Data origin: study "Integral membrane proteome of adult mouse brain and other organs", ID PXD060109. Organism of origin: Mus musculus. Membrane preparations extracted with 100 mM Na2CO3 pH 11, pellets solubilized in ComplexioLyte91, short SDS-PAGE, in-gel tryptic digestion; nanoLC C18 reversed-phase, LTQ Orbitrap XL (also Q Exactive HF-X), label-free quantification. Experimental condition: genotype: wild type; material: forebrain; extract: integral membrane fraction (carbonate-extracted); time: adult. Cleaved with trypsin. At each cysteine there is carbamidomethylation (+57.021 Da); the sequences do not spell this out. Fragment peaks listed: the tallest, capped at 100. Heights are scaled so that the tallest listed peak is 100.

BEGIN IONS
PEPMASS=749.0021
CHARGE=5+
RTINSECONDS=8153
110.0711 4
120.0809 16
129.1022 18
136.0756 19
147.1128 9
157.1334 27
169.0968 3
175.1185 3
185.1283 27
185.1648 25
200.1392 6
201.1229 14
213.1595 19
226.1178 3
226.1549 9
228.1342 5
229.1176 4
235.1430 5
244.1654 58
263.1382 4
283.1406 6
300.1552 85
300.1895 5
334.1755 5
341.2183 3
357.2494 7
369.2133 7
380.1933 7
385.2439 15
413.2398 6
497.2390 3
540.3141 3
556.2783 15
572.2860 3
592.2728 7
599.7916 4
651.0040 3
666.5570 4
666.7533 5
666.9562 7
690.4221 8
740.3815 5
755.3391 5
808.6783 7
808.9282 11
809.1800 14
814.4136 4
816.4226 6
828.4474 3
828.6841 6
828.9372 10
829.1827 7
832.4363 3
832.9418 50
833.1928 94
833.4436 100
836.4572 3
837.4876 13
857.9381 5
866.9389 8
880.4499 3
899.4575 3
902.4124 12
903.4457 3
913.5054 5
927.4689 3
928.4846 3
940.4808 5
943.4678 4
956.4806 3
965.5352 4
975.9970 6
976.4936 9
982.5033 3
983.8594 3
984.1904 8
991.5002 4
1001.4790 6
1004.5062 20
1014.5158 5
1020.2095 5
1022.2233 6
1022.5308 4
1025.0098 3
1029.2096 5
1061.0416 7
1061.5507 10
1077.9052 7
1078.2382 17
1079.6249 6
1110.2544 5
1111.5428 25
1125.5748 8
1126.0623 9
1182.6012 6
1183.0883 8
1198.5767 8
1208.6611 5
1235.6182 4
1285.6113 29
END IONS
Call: IADLPPANPDHIGGYRLATATFAGIENKFGLYLPK
How sure: probable, 90%
PTMs: none
Intensity explained: 38%
Bonds covered: 14 of 34
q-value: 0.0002
Protein's organism: Mus musculus
Residues whose order the peaks leave open: I1-A2, P6-N8, P9-D10, H11-A20, T21-I25, N27-K28, G30-Y32
Fragment matches: 147.1128 y1, 244.1654 y2, 357.2494 y3, 690.4221 y6, 837.4876 y7, 1079.6249 y9, 540.3141 y9^2, 1208.6611 y10, 983.8594 y27^3, 1077.9052 y30^3, 1110.2544 y31^3, 185.1283 b2, 300.1552 b3, 413.2398 b4, 1004.5062 b10, 1022.5308 b20^2, 129.1022 y1-18, 226.1549 y2-18, 157.1334 a2, 385.2439 a4, 228.1342 int. IGG, 283.1406 int. PAN, 334.1755 int. GLY, 380.1933 int. PPAN, 592.2728 int. PPANPD, 110.0711 immonium H, 120.0809 immonium F, 136.0756 immonium Y, 984.1904 y27^3 M+1, 1078.2382 y30^3 M+1